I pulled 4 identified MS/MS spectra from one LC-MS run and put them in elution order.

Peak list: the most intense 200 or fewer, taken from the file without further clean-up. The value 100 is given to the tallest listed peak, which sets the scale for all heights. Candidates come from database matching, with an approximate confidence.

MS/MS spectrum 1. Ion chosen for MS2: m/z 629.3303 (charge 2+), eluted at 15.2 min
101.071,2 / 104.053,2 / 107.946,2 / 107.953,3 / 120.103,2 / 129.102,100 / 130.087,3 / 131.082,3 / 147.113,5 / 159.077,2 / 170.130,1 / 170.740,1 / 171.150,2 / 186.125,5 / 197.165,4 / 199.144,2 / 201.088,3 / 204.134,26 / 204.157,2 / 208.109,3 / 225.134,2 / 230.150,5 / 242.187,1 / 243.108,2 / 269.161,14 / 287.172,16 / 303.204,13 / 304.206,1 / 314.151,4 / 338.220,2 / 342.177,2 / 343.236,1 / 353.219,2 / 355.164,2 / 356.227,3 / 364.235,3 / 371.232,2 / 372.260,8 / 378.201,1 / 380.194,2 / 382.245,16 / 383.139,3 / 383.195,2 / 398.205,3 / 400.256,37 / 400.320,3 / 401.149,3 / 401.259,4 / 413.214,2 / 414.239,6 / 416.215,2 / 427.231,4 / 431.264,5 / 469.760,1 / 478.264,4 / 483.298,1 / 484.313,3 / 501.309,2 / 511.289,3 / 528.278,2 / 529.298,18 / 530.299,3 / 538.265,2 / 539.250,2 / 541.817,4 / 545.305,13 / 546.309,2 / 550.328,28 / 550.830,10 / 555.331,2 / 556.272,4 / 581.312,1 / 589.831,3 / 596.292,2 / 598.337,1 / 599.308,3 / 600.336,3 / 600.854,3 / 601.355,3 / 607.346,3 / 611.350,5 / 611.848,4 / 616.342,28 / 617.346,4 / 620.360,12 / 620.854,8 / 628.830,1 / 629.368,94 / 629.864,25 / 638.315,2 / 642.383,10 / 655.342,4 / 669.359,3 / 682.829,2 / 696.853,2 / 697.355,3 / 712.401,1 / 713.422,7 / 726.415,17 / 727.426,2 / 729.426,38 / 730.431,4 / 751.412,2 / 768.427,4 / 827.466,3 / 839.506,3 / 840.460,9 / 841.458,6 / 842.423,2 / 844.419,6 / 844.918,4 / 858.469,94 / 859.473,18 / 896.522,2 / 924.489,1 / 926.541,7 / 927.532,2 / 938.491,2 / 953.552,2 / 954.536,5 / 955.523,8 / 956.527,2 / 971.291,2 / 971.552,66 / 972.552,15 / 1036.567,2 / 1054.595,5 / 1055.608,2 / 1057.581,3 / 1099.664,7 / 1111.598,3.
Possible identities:
1) EAMSLPEQPKK (prob. 90%)
Molecular formula: C54H92N14O18S
Explained intensity: 18%
Protein: Dihydrolipoyl dehydrogenase (Celly_0193, F0RGK3)
Order taken from the database: E1-A2, P6-Q8, P9-K10
Annotation: 147.113 is y1 | 372.260 is y3 | 726.415 is y6 | 839.506 is y7 | 926.541 is y8 | 1057.581 is y9 | 529.298 is y9^2+ | 201.088 is b2 | 556.272 is b10^2+ | 129.102 is y1-18 | 130.087 is y1-17 | 483.298 is y4-17 | 611.350 is y5-18 | 1111.598 is y10-17 | 401.149 is b4-18 | 101.071 is imm(Q) | 104.053 is imm(M)
Probably mixed in: GTKIEIANQVGK, charge 2, m/z 629.36; its peaks: 159.077 is b2 | 204.134 is y2 | 287.172 is b3 | 303.204 is y3 | 400.256 is b4 | 431.264 is y4 | 545.305 is y5 | 616.342 is y6 | 642.383 is b6 | 713.422 is b7 | 729.426 is y7 | 827.466 is b8 | 858.469 is y8 | 955.523 is b9 | 971.552 is y9 | 1054.595 is b10

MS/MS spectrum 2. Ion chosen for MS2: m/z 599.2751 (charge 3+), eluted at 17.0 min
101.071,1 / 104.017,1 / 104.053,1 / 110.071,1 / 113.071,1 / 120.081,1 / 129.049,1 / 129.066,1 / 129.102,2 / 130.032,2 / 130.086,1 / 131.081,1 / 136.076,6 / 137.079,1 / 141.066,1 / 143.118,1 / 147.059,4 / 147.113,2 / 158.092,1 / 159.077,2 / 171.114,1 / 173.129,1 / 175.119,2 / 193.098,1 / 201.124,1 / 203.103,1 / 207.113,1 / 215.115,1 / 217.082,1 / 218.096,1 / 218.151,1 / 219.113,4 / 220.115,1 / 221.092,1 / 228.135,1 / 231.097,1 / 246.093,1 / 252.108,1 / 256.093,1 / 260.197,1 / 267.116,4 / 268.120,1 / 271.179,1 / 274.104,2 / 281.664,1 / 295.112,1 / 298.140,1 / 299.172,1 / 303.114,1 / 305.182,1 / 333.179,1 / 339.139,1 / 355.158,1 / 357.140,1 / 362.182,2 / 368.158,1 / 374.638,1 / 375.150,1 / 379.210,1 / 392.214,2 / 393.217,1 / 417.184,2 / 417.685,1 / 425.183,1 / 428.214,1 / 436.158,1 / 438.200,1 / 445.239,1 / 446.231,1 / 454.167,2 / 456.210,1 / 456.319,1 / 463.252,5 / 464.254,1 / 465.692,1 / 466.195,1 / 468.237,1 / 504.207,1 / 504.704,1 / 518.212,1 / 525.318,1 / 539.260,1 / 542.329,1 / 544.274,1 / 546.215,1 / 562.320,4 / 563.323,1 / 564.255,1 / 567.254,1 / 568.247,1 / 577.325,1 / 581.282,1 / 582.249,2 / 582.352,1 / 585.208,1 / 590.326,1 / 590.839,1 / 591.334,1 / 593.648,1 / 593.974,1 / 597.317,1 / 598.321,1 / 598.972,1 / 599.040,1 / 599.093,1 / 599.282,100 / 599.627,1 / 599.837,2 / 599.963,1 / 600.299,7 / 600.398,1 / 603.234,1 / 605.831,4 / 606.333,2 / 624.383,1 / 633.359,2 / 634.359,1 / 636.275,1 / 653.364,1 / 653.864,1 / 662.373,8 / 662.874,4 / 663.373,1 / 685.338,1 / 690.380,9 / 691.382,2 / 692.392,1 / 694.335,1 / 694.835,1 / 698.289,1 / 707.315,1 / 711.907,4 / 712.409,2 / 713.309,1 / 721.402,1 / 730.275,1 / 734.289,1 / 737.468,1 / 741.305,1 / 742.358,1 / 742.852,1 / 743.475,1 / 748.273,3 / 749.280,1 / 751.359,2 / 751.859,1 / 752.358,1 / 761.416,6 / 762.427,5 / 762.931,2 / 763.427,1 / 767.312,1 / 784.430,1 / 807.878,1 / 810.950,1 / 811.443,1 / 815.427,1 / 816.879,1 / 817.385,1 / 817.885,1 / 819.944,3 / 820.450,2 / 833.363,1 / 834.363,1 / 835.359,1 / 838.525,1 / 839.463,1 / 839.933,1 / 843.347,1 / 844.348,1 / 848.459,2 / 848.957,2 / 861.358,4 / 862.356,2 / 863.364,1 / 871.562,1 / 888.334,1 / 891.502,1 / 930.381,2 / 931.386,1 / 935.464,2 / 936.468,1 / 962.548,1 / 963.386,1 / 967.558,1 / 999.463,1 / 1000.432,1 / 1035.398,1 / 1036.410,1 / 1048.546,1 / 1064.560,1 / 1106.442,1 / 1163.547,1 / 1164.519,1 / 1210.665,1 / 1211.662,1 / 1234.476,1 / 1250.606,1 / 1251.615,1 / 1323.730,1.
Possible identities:
1) YMGGHSDIC[+71.0371]AGAVASSAK (prob. 90%)
Protein: Cys/Met metabolism pyridoxal-phosphate-dependent protein (Celly_3145, F0RE07)
Annotation: 147.113 is y1 | 218.151 is y2 | 305.182 is y3 | 392.214 is y4 | 463.252 is y5 | 562.320 is y6 | 281.664 is y6^2+ | 633.359 is y7 | 690.380 is y8 | 761.416 is y9 | 935.464 is y10 | 468.237 is y10^2+ | 1048.546 is y11 | 1250.606 is y13 | 694.335 is y14^2+ | 751.359 is y16^2+ | 816.879 is y17^2+ | 295.112 is b2 | 546.215 is b5 | 748.273 is b7 | 374.638 is b7^2+ | 861.358 is b8 | 1035.398 is b9 | 1106.442 is b10 | 129.102 is y1-18 | 130.086 is y1-17 | 201.124 is y2-17 | 445.239 is y5-18 | 685.338 is y14-18^2+ | 742.358 is y16-18^2+ | 807.878 is y17-18^2+ | 843.347 is b8-18 | 267.116 is a2 | 833.363 is a8 | 101.071 is AG-28 internal | 129.066 is AG internal | 131.081 is AS-28 internal | 141.066 is AS-18 internal | 143.118 is AV-28 internal | 159.077 is AS internal | 171.114 is AV internal | 218.096 is C[+71.0371]A-28 internal | 228.135 is GAV internal | 246.093 is C[+71.0371]A internal | 252.108 is GGH internal | 299.172 is AGAV internal | 303.114 is C[+71.0371]AG internal | 339.139 is GGHS internal | 104.053 is imm(M) | 110.071 is imm(H) | 136.076 is imm(Y) | 137.079 is imm(Y) 13C | 268.120 is a2 13C | 393.217 is y4 13C | 464.254 is y5 13C | 563.323 is y6 13C | 634.359 is y7 13C | 691.382 is y8 13C | 694.835 is y14^2+ 13C | 749.280 is b7 13C | 751.859 is y16^2+ 13C | 752.358 is y16^2+ 13C2 | 817.385 is y17^2+ 13C | 817.885 is y17^2+ 13C2 | 834.363 is a8 13C | 844.348 is b8-18 13C | 862.356 is b8 13C | 863.364 is b8 13C2 | 936.468 is y10 13C | 1036.410 is b9 13C | 1251.615 is y13 13C

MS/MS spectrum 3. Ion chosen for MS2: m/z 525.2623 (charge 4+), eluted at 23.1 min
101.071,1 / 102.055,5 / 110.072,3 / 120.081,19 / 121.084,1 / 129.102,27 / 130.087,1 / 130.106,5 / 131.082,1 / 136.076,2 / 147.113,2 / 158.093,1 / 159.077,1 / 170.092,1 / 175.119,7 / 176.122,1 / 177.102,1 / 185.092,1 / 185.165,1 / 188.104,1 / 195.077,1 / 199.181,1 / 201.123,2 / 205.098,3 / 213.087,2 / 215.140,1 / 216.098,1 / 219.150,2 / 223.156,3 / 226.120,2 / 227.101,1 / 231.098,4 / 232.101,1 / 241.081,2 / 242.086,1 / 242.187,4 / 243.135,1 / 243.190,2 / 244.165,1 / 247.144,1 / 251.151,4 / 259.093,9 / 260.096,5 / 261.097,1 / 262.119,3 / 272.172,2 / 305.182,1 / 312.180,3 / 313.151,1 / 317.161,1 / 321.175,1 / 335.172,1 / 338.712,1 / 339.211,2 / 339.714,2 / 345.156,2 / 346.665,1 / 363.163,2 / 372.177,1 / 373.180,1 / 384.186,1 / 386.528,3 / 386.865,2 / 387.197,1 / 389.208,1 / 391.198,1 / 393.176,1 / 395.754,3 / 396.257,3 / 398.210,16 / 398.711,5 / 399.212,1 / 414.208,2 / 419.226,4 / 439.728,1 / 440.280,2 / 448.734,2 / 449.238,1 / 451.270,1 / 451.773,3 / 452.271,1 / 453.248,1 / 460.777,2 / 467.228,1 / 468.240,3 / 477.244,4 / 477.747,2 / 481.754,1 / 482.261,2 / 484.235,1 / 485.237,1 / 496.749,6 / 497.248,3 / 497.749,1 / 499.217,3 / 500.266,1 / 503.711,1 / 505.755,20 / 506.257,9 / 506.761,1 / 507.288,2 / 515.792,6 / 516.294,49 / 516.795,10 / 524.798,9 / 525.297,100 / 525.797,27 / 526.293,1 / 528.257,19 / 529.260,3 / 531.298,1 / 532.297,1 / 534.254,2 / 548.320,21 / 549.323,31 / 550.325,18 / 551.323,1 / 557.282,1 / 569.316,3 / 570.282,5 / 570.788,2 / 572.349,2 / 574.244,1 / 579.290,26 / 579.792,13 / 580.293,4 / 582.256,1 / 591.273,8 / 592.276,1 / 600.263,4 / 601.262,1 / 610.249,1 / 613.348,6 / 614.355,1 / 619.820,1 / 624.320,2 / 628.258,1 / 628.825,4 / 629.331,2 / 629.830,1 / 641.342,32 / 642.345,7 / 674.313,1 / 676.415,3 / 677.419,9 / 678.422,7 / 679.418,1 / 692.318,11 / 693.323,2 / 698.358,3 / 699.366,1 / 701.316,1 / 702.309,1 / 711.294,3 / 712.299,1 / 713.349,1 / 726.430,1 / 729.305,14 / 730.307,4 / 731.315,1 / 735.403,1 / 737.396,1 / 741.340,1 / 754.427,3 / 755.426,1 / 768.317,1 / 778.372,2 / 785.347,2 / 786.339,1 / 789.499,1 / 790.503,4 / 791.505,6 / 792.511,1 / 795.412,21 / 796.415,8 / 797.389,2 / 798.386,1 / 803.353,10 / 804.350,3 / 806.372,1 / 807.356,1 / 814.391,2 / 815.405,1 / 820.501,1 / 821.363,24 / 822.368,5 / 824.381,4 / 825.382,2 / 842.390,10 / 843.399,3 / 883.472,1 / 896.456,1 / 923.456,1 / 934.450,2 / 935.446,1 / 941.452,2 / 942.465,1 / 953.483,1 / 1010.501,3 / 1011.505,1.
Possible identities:
1) TPQSADELVFGGTPEEKHR (prob. 99%)
Molecular formula: C90H140N26O32
Explained intensity: 32%
Protein: prolyl oligopeptidase (Celly_1179, F0RG41)
Order taken from the database: T1-A5, E16-K17
Annotation: 175.119 is y1 | 312.180 is y2 | 569.316 is y4 | 698.358 is y5 | 795.412 is y6 | 398.210 is y6^2+ | 896.456 is y7 | 448.734 is y7^2+ | 953.483 is y8 | 477.244 is y8^2+ | 1010.501 is y9 | 505.755 is y9^2+ | 579.290 is y10^2+ | 386.528 is y10^3+ | 628.825 is y11^2+ | 500.266 is y13^3+ | 485.237 is b5 | 600.263 is b6 | 729.305 is b7 | 842.390 is b8 | 941.452 is b9 | 158.093 is y1-17 | 389.208 is y6-18^2+ | 439.728 is y7-18^2+ | 468.240 is y8-18^2+ | 496.749 is y9-18^2+ | 570.282 is y10-18^2+ | 619.820 is y11-18^2+ | 467.228 is b5-18 | 582.256 is b6-18 | 711.294 is b7-18 | 824.381 is b8-18 | 923.456 is b9-18 | 701.316 is a7 | 814.391 is a8 | 216.098 is GGT internal | 262.119 is FGG internal | 313.151 is PQS internal | 384.186 is PQSA internal | 499.217 is PQSAD internal | 628.258 is PQSADE internal | 101.071 is imm(Q) | 102.055 is imm(E) | 110.072 is imm(H) | 120.081 is imm(F) | 121.084 is imm(F) 13C | 176.122 is y1 13C | 386.865 is y10^3+ 13C | 387.197 is y10^3+ 13C2 | 398.711 is y6^2+ 13C | 399.212 is y6^2+ 13C2 | 449.238 is y7^2+ 13C | 477.747 is y8^2+ 13C | 497.248 is y9-18^2+ 13C | 497.749 is y9-18^2+ 13C2 | 506.257 is y9^2+ 13C | 506.761 is y9^2+ 13C2 | 570.788 is y10-18^2+ 13C | 579.792 is y10^2+ 13C | 580.293 is y10^2+ 13C2 | 601.262 is b6 13C | 629.331 is y11^2+ 13C | 629.830 is y11^2+ 13C2 | 699.366 is y5 13C | 712.299 is b7-18 13C | 730.307 is b7 13C | 731.315 is b7 13C2 | 796.415 is y6 13C | 825.382 is b8-18 13C | 843.399 is b8 13C | 1011.505 is y9 13C
Probably mixed in: HIYNLIETGDNGTK, charge 3, m/z 525.60; its peaks: 147.113 is y1 | 251.151 is b2 | 305.182 is y3 | 419.226 is y4 | 528.257 is b4 | 534.254 is y5 | 591.273 is y6 | 641.342 is b5 | 692.318 is y7 | 754.427 is b6 | 821.363 is y8 | 883.472 is b7 | 934.450 is y9

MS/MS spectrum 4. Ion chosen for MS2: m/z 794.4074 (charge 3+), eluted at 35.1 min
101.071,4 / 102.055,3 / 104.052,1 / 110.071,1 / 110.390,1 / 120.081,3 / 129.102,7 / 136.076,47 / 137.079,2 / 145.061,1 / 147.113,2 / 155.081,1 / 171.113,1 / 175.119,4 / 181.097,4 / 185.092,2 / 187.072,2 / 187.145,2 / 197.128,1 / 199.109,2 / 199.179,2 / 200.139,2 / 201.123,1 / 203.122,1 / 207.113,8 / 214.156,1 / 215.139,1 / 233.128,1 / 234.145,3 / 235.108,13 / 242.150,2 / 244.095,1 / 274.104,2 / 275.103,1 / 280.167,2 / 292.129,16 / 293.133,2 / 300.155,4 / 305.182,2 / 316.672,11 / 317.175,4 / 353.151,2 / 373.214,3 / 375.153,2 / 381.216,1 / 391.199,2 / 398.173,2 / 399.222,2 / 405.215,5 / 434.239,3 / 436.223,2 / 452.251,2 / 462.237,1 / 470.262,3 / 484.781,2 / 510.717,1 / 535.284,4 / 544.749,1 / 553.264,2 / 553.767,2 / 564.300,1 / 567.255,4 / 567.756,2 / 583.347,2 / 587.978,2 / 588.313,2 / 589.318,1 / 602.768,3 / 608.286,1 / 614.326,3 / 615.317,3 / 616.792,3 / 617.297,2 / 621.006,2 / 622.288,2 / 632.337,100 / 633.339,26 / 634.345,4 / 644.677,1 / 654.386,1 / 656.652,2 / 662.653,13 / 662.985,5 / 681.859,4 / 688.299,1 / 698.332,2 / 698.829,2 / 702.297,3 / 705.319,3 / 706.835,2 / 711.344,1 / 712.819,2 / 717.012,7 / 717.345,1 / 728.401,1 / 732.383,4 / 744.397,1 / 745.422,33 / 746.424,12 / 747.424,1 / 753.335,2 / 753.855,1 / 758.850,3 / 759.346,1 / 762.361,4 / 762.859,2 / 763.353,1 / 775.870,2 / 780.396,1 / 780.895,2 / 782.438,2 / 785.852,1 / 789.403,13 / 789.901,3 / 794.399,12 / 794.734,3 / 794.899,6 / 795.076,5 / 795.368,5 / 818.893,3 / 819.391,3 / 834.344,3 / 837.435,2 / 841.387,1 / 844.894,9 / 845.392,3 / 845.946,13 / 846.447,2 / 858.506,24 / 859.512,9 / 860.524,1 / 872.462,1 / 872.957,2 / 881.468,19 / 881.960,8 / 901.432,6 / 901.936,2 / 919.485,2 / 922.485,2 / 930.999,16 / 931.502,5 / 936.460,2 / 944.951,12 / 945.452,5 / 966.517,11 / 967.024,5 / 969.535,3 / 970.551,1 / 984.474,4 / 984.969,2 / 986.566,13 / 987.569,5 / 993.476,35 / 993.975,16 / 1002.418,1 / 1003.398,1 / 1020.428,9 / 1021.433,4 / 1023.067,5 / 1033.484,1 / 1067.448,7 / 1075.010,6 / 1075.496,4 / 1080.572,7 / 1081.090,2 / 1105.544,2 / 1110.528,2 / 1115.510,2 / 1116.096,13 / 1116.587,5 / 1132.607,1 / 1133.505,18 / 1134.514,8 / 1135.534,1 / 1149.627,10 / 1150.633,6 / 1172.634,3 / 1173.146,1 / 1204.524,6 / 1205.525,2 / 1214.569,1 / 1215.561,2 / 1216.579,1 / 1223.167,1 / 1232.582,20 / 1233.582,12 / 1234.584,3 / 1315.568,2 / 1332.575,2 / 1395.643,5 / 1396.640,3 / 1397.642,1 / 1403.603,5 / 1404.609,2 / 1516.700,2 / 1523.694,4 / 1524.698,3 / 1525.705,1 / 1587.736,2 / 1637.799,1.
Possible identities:
1) AKDFNEEGELVYQIIPTTTGR (prob. 99%)
Molecular formula: C105H165N27O36
Explained intensity: 52%
Protein: DNA-directed RNA polymerase subunit beta' (rpoC, F0RA29)
Order taken from the database: A1-K2, D3-F4, N5-E6, E7-E9, T18-G20
Annotation: 175.119 is y1 | 434.239 is y4 | 535.284 is y5 | 632.337 is y6 | 316.672 is y6^2+ | 745.422 is y7 | 373.214 is y7^2+ | 858.506 is y8 | 986.566 is y9 | 1149.627 is y10 | 200.139 is b2 | 462.237 is b4 | 705.319 is b6 | 1020.428 is b9 | 510.717 is b9^2+ | 1133.505 is b10 | 567.255 is b10^2+ | 1232.582 is b11 | 616.792 is b11^2+ | 1395.643 is b12 | 698.332 is b12^2+ | 1523.694 is b13 | 762.361 is b13^2+ | 818.893 is b14^2+ | 614.326 is y6-18 | 728.401 is y7-17 | 969.535 is y9-17 | 484.781 is y9-18^2+ | 1132.607 is y10-17 | 688.299 is b6-17 | 1002.418 is b9-18 | 1003.398 is b9-17 | 1115.510 is b10-18 | 1214.569 is b11-18 | 1215.561 is b11-17 | 608.286 is b11-17^2+ | 171.113 is PT-28 internal | 181.097 is PT-18 internal | 187.072 is EG internal | 199.109 is PT internal | 214.156 is QI-28 internal | 242.150 is QI internal | 244.095 is NE internal | 292.129 is YQ internal | 300.155 is GEL internal | 391.199 is KDF internal | 399.222 is GELV internal | 405.215 is YQI internal | 101.071 is imm(Q) | 102.055 is imm(E) | 120.081 is imm(F) | 136.076 is imm(Y) | 137.079 is imm(Y) 13C | 293.133 is YQ internal 13C | 317.175 is y6^2+ 13C | 567.756 is b10^2+ 13C | 617.297 is b11^2+ 13C | 633.339 is y6 13C | 634.345 is y6 13C2 | 698.829 is b12^2+ 13C | 746.424 is y7 13C | 747.424 is y7 13C2 | 762.859 is b13^2+ 13C | 819.391 is b14^2+ 13C | 859.512 is y8 13C | 987.569 is y9 13C | 1021.433 is b9 13C | 1134.514 is b10 13C | 1150.633 is y10 13C | 1233.582 is b11 13C | 1234.584 is b11 13C2 | 1396.640 is b12 13C | 1397.642 is b12 13C2 | 1524.698 is b13 13C | 1525.705 is b13 13C2
Probably mixed in: YAYPSLTAIAQHGEQMGEMASK, charge 3, m/z 795.04; its peaks: 147.113 is y1 | 234.145 is y2 | 235.108 is b2 | 305.182 is y3 | 398.173 is b3 | 436.223 is y4 | 622.288 is y6 | 1067.448 is y10 | 1332.575 is y12 | 1403.603 is y13 | 1516.700 is y14 | 1587.736 is y15

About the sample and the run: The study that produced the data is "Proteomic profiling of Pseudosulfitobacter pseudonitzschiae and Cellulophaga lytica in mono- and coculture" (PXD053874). Species in the dataset: Cellulophaga lytica and Pseudosulfitobacter pseudonitzschiae. The sample: material: cells from agar colonies; medium: RMAR agar (1.2% agar). Digestion of the proteins employed trypsin. Acquired on Orbitrap Exploris 480 with HCD.